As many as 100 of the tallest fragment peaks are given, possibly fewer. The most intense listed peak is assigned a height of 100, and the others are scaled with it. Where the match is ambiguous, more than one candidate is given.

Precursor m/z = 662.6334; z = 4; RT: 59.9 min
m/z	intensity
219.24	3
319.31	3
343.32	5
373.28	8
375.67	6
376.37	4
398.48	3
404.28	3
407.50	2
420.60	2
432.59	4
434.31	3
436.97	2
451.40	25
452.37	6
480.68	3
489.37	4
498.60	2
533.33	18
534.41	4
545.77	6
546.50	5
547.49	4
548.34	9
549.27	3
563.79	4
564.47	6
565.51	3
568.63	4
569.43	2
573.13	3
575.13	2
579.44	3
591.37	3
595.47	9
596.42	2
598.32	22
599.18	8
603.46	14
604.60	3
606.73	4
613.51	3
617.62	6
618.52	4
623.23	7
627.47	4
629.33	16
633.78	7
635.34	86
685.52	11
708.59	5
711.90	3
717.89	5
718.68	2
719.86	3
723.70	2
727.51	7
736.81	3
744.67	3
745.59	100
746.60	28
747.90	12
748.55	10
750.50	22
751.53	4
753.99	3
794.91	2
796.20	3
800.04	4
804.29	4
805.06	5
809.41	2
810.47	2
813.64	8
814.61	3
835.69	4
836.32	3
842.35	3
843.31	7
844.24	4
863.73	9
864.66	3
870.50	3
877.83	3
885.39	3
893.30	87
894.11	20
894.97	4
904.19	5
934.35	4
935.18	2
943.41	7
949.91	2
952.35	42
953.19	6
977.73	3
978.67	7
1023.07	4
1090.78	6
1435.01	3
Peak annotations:
mz,ion
451.40,y1 +K(+304.21)
598.32,y2 +M(+15.99)
685.52,y3 +S
813.64,y4 +Q
747.90,y11 2+
952.35,y15 2+
404.28,b1 +(+304.21)-V
533.33,b2 +E
745.59,b4 +LV
373.28,b4 2+
376.37,a1
452.37,y1 isotope
534.41,b2 isotope
599.18,y2 isotope
746.60,b4 isotope
814.61,y4 isotope
Match: (+304.21)-VELVPPTLGEIPTAIQSM(+15.99)K(+304.21)
Est. probability: 99%
Modified residues: an iTRAQ 8-plex tag on the N-terminus, oxidation on M18 and an iTRAQ 8-plex tag on K19
Formula: C105[13C]14H203N27[15N]2O35S
Theoretical neutral mass: 2646.5127 Da
Precursor mass error: -3.1 ppm
Intensity explained: 35%
Bond coverage: 8 of 18
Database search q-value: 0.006
Measured neutral mass: 2646.504 Da
Order not fixed by the main ion series: L3-V4, P5-L8, G9-I15

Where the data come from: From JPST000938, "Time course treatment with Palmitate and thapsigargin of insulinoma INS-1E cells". Source species: Rattus rattus. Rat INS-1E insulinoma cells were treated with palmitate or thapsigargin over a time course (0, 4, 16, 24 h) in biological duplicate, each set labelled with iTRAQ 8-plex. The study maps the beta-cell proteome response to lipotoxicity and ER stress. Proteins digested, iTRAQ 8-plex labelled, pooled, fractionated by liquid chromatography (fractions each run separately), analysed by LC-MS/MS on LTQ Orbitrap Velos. The sample: material: INS-1E insulinoma cells; strain: INS-1E. The digest was prepared with trypsin. Note that the data were acquired on LTQ Orbitrap Velos with CID fragmentation. Low-resolution MS/MS; allow 0.5 m/z on fragment masses.